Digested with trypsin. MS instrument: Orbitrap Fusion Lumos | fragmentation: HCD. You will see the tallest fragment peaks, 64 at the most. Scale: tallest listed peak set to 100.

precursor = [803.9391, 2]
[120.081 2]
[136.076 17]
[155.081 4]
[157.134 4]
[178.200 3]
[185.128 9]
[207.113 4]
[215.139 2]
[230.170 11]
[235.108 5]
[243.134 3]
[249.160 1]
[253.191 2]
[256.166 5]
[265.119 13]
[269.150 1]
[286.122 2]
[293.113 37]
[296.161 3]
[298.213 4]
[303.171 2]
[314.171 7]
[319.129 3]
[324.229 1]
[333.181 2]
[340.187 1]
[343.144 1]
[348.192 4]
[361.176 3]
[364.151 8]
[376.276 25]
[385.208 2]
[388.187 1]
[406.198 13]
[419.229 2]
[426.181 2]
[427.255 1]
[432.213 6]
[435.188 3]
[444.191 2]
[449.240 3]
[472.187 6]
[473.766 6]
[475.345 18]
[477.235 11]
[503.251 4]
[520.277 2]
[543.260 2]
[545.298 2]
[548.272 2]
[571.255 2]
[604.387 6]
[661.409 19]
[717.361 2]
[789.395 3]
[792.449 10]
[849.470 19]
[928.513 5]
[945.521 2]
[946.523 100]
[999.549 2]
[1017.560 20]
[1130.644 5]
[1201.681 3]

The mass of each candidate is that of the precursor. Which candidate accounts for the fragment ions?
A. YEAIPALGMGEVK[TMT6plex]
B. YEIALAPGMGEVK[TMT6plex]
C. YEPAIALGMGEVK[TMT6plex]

Result: B, YEIALAPGMGEVK[TMT6plex]. How many b and y ions does each candidate match? 10 for A, 14 for B and 7 for C.

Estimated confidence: 99%
Fragment assignments: y_1 at 376.28, y_2 at 475.35, y_3 at 604.39, y_4 at 661.41, y_5 at 792.45, y_6 at 849.47, y_7 at 946.52, y_7 2+ at 473.77, y_8 at 1017.56, y_9 at 1130.64, y_10 at 1201.68, b_2 at 293.11, b_3 at 406.20, b_4 at 477.24, y_7-H2O at 928.51, y_8-H2O at 999.55, b_3-H2O at 388.19, a_2 at 265.12, a_4 at 449.24, int. PG at 155.08, int. IA-CO at 157.13, int. IA at 185.13, int. EI-CO at 215.14, int. EI at 243.13, int. ALA at 256.17, int. PGM at 286.12, int. EIA-H2O at 296.16, int. IAL at 298.21, int. EIA at 314.17, int. PGMG at 343.14, int. EIAL at 427.26, int. PGMGE at 472.19, int. PGMGEV at 571.26, Imm-Y at 136.08, intact tag at 230.17